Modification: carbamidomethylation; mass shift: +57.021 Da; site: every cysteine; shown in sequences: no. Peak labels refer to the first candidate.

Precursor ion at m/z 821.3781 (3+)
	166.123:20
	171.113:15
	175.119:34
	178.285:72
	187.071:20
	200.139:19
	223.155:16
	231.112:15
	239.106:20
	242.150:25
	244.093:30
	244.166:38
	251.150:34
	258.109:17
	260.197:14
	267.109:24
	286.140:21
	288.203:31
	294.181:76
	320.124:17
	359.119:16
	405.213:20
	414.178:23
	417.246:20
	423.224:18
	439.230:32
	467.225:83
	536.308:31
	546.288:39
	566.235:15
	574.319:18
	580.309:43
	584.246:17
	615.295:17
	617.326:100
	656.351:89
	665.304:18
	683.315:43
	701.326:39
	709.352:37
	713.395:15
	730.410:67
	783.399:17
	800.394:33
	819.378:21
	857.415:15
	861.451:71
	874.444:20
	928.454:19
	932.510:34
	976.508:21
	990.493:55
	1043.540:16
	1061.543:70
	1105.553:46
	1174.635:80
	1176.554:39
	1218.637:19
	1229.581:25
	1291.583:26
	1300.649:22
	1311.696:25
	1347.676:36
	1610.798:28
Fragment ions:
617.33  y5
861.45  y7
730.41  y6
990.49  y8
683.32  b6-H2O
546.29  y4
1176.55  y10
701.33  b6
175.12  y1
800.39  b7
288.20  y2
244.09  internal GAD
1291.58  y11
267.11  b2
414.18  b3
417.25  y3
928.45  b9
584.25  b5-H2O
359.12  internal DQD
857.42  b8
Hits:
- EHFTSVVGADQDDAEMLAEELR (0.99)
Modifications: none | Bonds covered: 16 of 21 | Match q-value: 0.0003 | Taxon: Escherichia coli | Observed mass: 2461.112 Da

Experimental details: The biological source of the sample is Escherichia coli. Recorded for this sample: run type: fraction series; strain: K12; material: affinity pull-down eluate from cell lysate; genotype: SPA-tagged nusG; treatment: anti-FLAG pull-down, bait NusG; extract: sulfo-SDA crosslinked tryptic peptides, peptide size exclusion fraction; fraction: SEC fraction 08. The peptides come from proteins digested with trypsin. Acquisition was done on Orbitrap Fusion Lumos.